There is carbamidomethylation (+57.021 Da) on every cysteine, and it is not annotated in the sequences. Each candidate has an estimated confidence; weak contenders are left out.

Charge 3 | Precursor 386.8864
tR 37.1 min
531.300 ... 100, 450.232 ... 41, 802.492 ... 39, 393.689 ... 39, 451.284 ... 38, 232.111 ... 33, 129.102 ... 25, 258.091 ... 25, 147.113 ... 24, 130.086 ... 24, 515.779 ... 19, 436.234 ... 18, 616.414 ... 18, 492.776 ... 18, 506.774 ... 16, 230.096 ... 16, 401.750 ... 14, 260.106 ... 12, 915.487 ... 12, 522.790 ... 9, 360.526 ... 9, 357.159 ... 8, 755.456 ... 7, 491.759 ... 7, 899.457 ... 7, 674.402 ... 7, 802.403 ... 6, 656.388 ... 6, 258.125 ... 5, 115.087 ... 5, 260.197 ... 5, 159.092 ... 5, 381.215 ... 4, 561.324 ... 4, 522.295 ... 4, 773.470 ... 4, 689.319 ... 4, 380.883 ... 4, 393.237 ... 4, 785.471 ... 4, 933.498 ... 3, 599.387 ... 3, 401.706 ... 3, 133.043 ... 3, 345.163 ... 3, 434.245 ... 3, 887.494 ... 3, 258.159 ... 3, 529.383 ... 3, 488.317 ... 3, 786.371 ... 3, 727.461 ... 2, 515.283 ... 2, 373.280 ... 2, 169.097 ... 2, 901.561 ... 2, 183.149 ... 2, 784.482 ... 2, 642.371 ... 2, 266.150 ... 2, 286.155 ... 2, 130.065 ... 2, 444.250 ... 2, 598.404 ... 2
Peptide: PCVWSRLLK - 99%
Mods: only the fixed ones
Elemental formula: C53H87N15O12S
Calculated mass: 1157.6379 Da
Matched intensity: 77%
Cleavages seen: 8 of 8
Precursor neutral mass: 1157.637 Da
Fragment matches: y1-H2O = 129.102, y1-NH3 = 130.086, immonium C(cam) = 133.043, y1 = 147.113, immonium W = 159.092, a2 = 230.096, internal CV-CO = 232.111, b2 = 258.091, internal VW-CO = 258.159, internal CV = 260.106, y2 = 260.197, internal VW = 286.155, b3 = 357.159, y3 = 373.280, precursor-H2O^3 = 380.883, precursor-NH3^3 = 381.215, y6-NH3^2 = 393.237, b6^2 = 393.689, y6^2 = 401.750, b7^2 = 450.232, y7^2 = 451.284, b8^2 = 506.774, y8-H2O^2 = 522.295, y8-NH3^2 = 522.790, y4 = 529.383, y8^2 = 531.300, y5-H2O = 598.404, y5-NH3 = 599.387, y5 = 616.414, y6-H2O = 784.482, y6-NH3 = 785.471, b6 = 786.371, y6 = 802.492, b7 = 899.457, y7 = 901.561

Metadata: Fragmentation was done with HCD. Sample: chemically synthesised peptides.